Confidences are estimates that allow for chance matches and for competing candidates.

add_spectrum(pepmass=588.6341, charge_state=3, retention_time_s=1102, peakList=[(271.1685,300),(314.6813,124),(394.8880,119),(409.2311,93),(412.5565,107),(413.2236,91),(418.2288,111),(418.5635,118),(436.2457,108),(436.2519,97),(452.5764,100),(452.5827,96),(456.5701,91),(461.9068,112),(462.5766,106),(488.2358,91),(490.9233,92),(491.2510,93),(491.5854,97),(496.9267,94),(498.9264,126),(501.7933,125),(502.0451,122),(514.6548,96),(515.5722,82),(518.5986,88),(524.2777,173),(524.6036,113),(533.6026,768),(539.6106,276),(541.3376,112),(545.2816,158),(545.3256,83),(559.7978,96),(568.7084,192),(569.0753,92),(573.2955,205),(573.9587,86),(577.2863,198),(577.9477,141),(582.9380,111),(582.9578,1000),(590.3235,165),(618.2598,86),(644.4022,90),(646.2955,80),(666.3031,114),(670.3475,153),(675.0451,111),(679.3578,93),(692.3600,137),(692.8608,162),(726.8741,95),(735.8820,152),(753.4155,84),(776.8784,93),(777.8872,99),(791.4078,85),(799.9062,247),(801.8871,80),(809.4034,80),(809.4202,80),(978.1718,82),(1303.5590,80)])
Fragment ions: b4^2 = 271.1685; b5^2 = 314.6813; b7^2 = 436.2457; b11^2 = 692.3600; b12^2 = 735.8820; b13^2 = 799.9062; b12-18^2 = 726.8741; precursor-17^3 = 582.9578; b11^2 M+1 = 692.8608
Hits: {"RRLDSSRPHFMSQF": 0.90}
Molecular formula: C76H118N26O21S
Explained intensity: 25%
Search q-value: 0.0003
Stretches of unproven order: R1-D4, S6-R7, P8-M11

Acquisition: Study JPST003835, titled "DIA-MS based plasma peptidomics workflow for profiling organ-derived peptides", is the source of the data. Sample: Mus musculus. Recorded for this sample: material: liver; extract: endogenous peptide extract. Enzyme: none (no digestion step). The peptides were measured on timsTOF HT.